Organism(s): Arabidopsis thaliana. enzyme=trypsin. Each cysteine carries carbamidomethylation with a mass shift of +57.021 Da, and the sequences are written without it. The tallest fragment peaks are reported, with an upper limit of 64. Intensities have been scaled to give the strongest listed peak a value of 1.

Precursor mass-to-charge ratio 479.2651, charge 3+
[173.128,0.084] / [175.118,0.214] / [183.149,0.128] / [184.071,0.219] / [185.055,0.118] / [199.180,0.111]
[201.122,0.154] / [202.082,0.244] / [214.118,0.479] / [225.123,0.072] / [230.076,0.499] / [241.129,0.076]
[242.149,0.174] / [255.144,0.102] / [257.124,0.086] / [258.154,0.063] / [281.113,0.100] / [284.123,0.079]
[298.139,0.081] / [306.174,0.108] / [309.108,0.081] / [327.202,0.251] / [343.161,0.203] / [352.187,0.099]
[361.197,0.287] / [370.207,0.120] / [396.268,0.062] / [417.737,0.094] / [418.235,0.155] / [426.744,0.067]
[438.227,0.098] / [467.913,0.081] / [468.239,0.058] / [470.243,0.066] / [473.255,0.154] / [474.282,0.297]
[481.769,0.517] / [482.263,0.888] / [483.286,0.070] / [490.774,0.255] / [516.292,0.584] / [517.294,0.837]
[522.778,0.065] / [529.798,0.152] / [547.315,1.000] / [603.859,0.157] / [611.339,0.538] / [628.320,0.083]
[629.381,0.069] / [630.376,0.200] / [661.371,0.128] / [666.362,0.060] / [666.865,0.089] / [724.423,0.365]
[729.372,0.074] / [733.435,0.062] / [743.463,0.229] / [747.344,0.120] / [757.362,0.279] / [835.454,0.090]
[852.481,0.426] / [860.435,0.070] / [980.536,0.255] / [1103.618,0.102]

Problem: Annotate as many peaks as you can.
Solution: 175.12 y_1; 361.20 y_2; 474.28 y_3; 611.34 y_4; 306.17 y_4++; 724.42 y_5; 852.48 y_6; 426.74 y_6++; 980.54 y_7; 490.77 y_7++; 547.32 y_8++; 603.86 y_9++; 661.37 y_10++; 230.08 b_2; 343.16 b_3; 835.45 y_6-NH3; 418.24 y_6-NH3++; 482.26 y_7-NH3++; 202.08 a_2; 473.26 prec-H2O+++; 242.15 int(LQ); 257.12 int(QQ); 370.21 int(LQQ)

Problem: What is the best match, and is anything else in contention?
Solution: NDILQQLHLWR, probability 99%

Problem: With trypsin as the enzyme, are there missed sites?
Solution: It has none.

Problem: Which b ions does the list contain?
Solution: b2 and b3.